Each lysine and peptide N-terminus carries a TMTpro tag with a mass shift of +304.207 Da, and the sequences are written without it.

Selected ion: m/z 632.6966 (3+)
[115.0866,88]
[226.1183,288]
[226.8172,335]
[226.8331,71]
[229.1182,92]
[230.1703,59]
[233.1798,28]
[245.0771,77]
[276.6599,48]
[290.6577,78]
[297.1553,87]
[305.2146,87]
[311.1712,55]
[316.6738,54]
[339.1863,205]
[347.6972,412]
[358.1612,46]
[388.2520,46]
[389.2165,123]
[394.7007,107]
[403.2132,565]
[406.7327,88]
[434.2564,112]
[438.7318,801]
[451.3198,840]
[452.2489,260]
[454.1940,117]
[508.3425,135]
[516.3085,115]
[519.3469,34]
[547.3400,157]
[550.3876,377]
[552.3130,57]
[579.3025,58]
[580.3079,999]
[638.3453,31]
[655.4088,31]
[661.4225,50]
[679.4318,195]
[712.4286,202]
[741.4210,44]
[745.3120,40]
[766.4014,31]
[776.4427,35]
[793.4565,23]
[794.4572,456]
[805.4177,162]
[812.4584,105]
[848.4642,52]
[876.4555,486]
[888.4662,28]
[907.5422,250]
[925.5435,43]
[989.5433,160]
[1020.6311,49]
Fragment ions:
ion	m/z
int QP	226.1183
int ID	229.1182
int DE	245.0771
int PQA	297.1553
whole tag	305.2146
int IDE	358.1612
y4-NH3^2	389.2165
y1	451.3198
b1	452.2489
b2-CH4SO	516.3085
y2	550.3876
a2	552.3130
b2	580.3079
y3-H2O	661.4225
y3	679.4318
b4-CH4SO	741.4210
y4-H2O	776.4427
y4	794.4572
b4	805.4177
b5-CH4SO	812.4584
a5	848.4642
b5	876.4555
y5	907.5422
b6-CH4SO	925.5435
b6	989.5433
y6	1020.6311
Best candidate: M[Oxidation]QPQAIIDEVK (prob. 99%)
Error: -0.2 ppm
Intensity explained: 58%
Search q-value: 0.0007
Source protein: NADH-quinone oxidoreductase subunit F (nuoF, Q6MIR7)
Residues: 37-47
Order not shown by the fragments: P3-Q4

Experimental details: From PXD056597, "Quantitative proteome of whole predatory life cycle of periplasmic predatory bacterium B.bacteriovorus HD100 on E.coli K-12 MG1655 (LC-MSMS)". The sample comes from Bdellovibrio bacteriovorus HD100. Sample conditions: strain: HD100 and K-12 MG1655; material: cell pellet; genotype: wild type; medium: Ca/HEPES buffer. Digestion: trypsin. Run on Orbitrap Fusion Lumos.